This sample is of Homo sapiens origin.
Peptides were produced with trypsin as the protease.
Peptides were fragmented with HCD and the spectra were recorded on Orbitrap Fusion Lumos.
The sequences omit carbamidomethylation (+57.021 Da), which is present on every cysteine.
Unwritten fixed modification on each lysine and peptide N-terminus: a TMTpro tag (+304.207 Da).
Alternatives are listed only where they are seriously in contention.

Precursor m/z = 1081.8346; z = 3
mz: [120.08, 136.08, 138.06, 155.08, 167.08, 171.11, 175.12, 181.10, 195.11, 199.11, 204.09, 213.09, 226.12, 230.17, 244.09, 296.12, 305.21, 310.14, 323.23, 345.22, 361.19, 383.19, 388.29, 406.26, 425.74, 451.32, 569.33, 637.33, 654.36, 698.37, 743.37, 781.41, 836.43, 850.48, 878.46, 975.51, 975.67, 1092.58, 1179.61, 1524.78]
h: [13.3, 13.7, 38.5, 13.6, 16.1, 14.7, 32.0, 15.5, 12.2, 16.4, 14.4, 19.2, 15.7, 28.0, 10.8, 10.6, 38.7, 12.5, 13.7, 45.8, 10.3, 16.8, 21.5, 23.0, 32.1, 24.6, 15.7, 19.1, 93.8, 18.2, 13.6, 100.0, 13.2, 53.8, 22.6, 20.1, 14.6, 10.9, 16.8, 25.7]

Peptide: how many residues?
Peptide length = 26 residues.

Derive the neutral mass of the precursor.
Mass (neutral) 3242.482 Da, computed as (m/z − 1.00728) × 3.

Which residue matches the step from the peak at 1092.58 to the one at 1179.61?
The separation is 87.03, consistent with serine (S) at residue mass 87.03.

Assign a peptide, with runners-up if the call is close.
TYET(ph)PPPS(ph)PGLDPTFSNQPVPPDAVR
ID confidence: very high, 98%
Alternatives: none

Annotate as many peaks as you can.
imm. F 120.08
imm. Y 136.08
int. PG 155.08
int. GL 171.11
y1+ 175.12
int. PT-H2O 181.10
int. PP 195.11
int. PT 199.11
int. DP 213.09
int. QP 226.12
whole tag 305.21
int. PPD 310.14
y3+ 345.22
int. PGLD 383.19
b1+ 406.26
b2+ 569.33
y6-NH3+ 637.33
y6+ 654.36
b3+ 698.37
b4-H3PO4+ 781.41
y8+ 850.48
b5-H3PO4+ 878.46
b6-H3PO4+ 975.51
y10+ 1092.58
y11+ 1179.61
y14+ 1524.78